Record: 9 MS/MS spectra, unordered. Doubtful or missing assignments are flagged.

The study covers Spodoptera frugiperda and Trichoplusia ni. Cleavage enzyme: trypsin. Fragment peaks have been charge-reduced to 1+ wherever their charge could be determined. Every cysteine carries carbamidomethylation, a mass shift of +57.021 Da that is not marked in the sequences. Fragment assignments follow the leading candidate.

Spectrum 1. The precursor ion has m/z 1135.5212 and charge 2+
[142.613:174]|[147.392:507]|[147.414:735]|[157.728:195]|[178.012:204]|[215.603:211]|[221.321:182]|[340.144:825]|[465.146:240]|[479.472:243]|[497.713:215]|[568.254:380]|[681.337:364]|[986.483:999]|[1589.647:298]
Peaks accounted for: 986.483 y9 | 340.144 b3 | 568.254 b5 | 681.337 b6
Assignment: MAHLDIMEIDDPNIDAAEEK (0.60)

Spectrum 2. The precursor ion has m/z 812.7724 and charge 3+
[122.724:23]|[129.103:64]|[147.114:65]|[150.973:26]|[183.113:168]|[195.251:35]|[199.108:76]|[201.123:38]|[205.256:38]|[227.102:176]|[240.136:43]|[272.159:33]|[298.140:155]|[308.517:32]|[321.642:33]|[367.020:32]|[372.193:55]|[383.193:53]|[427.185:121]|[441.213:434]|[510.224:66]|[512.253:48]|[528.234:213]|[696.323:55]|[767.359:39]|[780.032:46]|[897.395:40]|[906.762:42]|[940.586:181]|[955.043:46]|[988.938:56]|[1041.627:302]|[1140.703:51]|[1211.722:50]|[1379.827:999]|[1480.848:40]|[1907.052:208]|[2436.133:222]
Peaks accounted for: 147.114 y1 | 940.586 y8 | 1041.627 y9 | 1140.703 y10 | 1379.827 y13 | 1907.052 y18 | 372.193 b3 | 129.103 y1-H2O | 441.213 b4-H2O | 512.253 b5-H2O | 183.113 internal-IS-H2O | 199.108 internal-TP | 201.123 internal-IS | 227.102 internal-PE | 240.136 internal-PAA | 272.159 internal-ISA | 298.140 internal-APE | 427.185 internal-PEAE | 528.234 internal-PEAET
Assignment: [Gln->pyro-Glu]-QFISAPEAETPAAVTPNIELVKK (0.90)
Mods: cyclisation to pyroglutamate on the N-terminus

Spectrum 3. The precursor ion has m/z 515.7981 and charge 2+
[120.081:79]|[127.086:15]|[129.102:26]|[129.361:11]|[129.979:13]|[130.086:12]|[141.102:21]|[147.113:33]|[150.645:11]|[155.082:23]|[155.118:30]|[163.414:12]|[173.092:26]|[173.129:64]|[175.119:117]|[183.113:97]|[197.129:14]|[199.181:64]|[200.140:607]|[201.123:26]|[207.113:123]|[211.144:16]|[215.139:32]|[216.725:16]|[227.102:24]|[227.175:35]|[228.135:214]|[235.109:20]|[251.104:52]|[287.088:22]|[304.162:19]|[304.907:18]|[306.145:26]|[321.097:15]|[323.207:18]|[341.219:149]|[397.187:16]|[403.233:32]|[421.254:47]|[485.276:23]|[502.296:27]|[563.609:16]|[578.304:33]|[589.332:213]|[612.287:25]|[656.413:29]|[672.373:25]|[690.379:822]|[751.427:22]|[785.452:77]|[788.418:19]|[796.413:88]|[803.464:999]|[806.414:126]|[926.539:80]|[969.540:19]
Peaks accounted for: 175.119 y1 | 304.162 y2 | 403.233 y3 | 502.296 y4 | 589.332 y5 | 690.379 y6 | 803.464 y7 | 228.135 b2 | 341.219 b3 | 485.276 y4-NH3 | 672.373 y6-H2O | 785.452 y7-H2O | 323.207 b3-H2O | 200.140 a2 | 197.129 internal-LT-H2O | 199.181 internal-LL-CO | 215.139 internal-LT | 227.175 internal-LL
Assignment: NLLTSVVER (0.99)
Mods: none

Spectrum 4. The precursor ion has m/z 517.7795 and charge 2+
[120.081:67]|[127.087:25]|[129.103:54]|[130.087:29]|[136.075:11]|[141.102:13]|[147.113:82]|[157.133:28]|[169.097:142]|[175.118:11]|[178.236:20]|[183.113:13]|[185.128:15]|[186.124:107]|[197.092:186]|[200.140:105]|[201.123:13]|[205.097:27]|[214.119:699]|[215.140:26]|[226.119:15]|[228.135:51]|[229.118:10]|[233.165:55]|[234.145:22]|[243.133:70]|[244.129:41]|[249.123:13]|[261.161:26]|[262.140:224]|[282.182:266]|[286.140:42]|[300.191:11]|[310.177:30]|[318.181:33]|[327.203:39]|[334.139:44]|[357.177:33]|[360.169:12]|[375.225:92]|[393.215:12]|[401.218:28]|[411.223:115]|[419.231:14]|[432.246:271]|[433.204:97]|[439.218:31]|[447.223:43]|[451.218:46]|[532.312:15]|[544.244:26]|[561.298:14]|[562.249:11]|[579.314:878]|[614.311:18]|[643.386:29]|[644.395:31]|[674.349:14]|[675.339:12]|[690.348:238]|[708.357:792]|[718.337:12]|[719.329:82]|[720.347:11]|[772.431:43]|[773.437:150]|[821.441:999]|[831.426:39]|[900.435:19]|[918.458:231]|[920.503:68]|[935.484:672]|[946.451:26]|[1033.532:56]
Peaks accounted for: 147.113 y1 | 262.140 y2 | 375.225 y3 | 432.246 y4 | 579.314 y5 | 708.357 y6 | 821.441 y7 | 411.223 y7++ | 935.484 y8 | 214.119 b2 | 327.203 b3 | 129.103 y1-H2O | 130.087 y1-NH3 | 244.129 y2-H2O | 561.298 y5-H2O | 690.348 y6-H2O | 918.458 y8-NH3 | 197.092 b2-NH3 | 310.177 b3-NH3 | 439.218 b4-NH3 | 186.124 a2 | 200.140 internal-NI-CO | 201.123 internal-LD-CO | 205.097 internal-FG | 215.140 internal-IE-CO | 228.135 internal-NI | 229.118 internal-LD | 243.133 internal-IE | 286.140 internal-GLD | 318.181 internal-FGL | 334.139 internal-EFG | 357.177 internal-NIE | 447.223 internal-IEFG | 120.081 Imm-F
Assignment: VNIEFGLDK (0.99)
Mods: none

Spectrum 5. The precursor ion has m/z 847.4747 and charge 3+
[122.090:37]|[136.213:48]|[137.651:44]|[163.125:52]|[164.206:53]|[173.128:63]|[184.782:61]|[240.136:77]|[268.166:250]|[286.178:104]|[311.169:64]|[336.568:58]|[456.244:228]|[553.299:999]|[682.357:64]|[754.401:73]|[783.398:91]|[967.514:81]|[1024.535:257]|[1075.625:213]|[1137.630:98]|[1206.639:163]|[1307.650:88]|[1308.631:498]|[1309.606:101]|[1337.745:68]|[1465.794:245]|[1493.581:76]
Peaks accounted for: 456.244 y4 | 553.299 y5 | 1075.625 y11 | 783.398 b7 | 967.514 b9 | 1024.535 b10 | 1137.630 b11 | 1337.745 b13 | 1465.794 b14 | 1206.639 b12-H2O | 311.169 internal-PAAA
Assignment: SRPLDDVLAGLSLQPAAALVPPPDK (0.90)
Mods: none

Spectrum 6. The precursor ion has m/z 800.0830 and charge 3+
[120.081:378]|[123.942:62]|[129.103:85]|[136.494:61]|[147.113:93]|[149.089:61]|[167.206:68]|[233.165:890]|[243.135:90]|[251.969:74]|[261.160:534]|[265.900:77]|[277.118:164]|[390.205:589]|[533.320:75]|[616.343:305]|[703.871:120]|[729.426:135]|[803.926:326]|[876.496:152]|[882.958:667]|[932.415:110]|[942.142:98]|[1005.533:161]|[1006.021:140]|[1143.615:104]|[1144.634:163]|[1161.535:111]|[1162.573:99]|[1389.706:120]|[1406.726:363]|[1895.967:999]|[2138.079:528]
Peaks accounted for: 147.113 y1 | 1406.726 y12 | 703.871 y12++ | 803.926 y14++ | 882.958 y16++ | 1895.967 y17 | 2138.079 y19 | 261.160 b2 | 390.205 b3 | 129.103 y1-H2O | 1389.706 y12-NH3 | 233.165 a2 | 243.135 internal-EL | 277.118 internal-FE | 120.081 Imm-F
Assignment: LFELMSASIPERESYLTNAVK (0.90)
Mods: none

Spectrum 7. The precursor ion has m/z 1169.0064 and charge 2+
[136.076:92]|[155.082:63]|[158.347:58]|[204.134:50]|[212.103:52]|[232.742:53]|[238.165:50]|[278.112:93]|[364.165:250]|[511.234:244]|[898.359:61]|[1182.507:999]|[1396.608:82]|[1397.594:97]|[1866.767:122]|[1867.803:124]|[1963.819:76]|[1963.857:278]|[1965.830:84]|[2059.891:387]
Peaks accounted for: 204.134 y2 | 364.165 y3 | 511.234 y4 | 1396.608 y14 | 2059.891 y20 | 278.112 b3 | 212.103 internal-GGP | 136.076 Imm-Y
Assignment: YGGPPPGWEGGTPGAGCEVFCGK (0.60)

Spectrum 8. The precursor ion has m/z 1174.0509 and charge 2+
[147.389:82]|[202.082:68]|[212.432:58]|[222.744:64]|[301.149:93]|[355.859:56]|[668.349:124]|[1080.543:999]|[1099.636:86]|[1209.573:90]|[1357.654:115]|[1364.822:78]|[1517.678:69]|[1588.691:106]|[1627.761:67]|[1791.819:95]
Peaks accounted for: 668.349 y5 | 1080.543 y9 | 1209.573 y10 | 202.082 b2 | 301.149 b3
Assignment: NSVTGVTTACFEPSLDYCVVK (0.90)
Mods: only the fixed ones

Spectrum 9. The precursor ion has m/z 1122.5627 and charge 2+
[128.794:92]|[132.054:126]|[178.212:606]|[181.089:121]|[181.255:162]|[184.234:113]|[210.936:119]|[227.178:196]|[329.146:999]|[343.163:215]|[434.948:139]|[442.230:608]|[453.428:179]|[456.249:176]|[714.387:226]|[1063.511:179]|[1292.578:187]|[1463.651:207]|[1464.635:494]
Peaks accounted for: 714.387 y5 | 1063.511 y8 | 1292.578 y11 | 1463.651 y13 | 329.146 b3 | 442.230 b4 | 227.178 internal-LI | 343.163 internal-NDL | 456.249 internal-NDLI
Assignment: VNDLILLGNGGDYADYQYLK (0.90)
Mods: none